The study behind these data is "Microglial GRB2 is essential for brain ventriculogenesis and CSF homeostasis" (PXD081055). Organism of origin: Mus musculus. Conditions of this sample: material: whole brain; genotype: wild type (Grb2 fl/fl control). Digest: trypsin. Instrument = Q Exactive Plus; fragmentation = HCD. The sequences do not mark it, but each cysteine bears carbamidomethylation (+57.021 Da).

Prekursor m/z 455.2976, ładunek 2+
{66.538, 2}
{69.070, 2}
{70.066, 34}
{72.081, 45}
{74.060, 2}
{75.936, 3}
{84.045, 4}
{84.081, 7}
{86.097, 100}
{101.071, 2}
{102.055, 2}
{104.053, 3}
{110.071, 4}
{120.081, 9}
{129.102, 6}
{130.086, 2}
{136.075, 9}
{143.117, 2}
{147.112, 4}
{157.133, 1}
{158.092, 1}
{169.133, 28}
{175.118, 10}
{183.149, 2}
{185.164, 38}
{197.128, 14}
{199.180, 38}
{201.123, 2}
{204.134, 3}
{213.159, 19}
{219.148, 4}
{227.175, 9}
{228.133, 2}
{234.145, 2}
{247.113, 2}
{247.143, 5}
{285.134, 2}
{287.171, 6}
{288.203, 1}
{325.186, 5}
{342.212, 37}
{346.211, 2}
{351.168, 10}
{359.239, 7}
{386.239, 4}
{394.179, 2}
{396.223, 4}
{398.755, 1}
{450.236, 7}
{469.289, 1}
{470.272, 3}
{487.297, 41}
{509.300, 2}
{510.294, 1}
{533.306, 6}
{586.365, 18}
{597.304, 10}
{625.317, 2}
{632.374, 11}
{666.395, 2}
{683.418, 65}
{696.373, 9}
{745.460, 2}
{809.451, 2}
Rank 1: ILPVQAIR
Estimated probability: 99%
Competing matches: nothing close
Molecular formula: C42H76N12O10
Precursor mass error: -0.1 ppm
Precursor neutral mass: 908.581 Da
Peak assignments: 70.066 Imm-P; 72.081 Imm-V; 84.045 Imm-Q-NH3; 86.097 Imm-L/I; 101.071 Imm-Q; 158.092 y_1-NH3; 169.133 PV-CO internal; 175.118 y_1; 197.128 PV internal; 199.180 a_2; 227.175 b_2; 228.133 VQ internal; 288.203 y_2; 325.186 PVQ internal; 342.212 y_6 2+; 359.239 y_3; 396.223 PVQA internal; 398.755 y_7 2+; 469.289 y_4-H2O; 470.272 y_4-NH3; 487.297 y_4; 586.365 y_5; 666.395 y_6-NH3; 683.418 y_6